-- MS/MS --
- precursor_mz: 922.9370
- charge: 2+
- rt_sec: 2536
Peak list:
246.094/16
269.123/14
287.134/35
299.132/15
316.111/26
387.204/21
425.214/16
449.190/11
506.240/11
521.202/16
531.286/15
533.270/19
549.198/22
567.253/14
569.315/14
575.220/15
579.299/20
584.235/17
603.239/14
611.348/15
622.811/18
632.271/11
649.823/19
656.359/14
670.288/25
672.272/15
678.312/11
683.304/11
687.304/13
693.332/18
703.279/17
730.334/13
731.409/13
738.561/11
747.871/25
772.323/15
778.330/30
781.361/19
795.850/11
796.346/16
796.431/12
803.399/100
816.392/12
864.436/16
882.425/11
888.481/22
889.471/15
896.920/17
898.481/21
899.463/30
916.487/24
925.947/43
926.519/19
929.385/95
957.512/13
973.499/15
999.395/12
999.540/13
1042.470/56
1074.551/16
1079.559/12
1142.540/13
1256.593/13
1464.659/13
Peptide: NATVGFNVIGTTSSYAQD
Confidence: 0.85
Close rivals: n/a
Theoretical neutral mass: 1843.8588 Da
Precursor mass error: +0.3 ppm
Intensity explained: 36%
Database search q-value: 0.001
Order not shown by the fragments: N1-T3, V4-V8, T12-D18
Peak assignments:
b8	803.399
y9	929.385
y10	1042.470
b3	287.134
b9-NH3	899.463
y3-NH3	316.111
b9	916.487
b9-H2O	898.481
b11	1074.551
b5-H2O	425.214
b10	973.499
b3-H2O	269.123
b7-NH3	687.304

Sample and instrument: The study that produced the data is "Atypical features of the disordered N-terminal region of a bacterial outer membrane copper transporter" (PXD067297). This one is from Caulobacter vibrioides NA1000. Recorded for this sample: strain: NA1000; medium: PYE. Protein cleavage by trypsin. Instrument of acquisition: timsTOF Pro.